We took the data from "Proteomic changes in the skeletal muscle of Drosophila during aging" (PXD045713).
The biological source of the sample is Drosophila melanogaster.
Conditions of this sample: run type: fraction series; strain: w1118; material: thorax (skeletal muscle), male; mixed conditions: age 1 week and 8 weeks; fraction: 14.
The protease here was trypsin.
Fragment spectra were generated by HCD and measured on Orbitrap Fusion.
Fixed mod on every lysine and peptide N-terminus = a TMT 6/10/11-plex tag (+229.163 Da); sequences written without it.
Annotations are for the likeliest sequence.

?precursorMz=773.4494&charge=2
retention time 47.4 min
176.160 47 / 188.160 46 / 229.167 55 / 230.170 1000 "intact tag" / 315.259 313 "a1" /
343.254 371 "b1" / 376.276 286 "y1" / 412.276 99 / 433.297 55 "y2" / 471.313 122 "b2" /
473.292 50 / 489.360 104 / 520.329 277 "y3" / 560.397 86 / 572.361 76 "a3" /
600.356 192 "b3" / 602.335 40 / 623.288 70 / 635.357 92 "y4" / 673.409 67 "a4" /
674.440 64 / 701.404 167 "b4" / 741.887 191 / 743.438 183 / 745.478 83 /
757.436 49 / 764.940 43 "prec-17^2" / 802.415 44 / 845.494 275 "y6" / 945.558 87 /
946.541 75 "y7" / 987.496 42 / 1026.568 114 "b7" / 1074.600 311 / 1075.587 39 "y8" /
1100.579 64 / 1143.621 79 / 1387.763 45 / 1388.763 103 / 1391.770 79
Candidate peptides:
1. LQETPIDSGK - very strong, 99%
Formula: C62[13C]8H118N14[15N]2O22
Calculated monoisotopic mass: 1544.8816 Da
Error: +1.7 ppm
Intensity explained: 64%
Bond coverage: 8 of 9
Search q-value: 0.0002
From protein: Protein Loquacious (loqs, Q9VJY9)
Position in protein: 316-325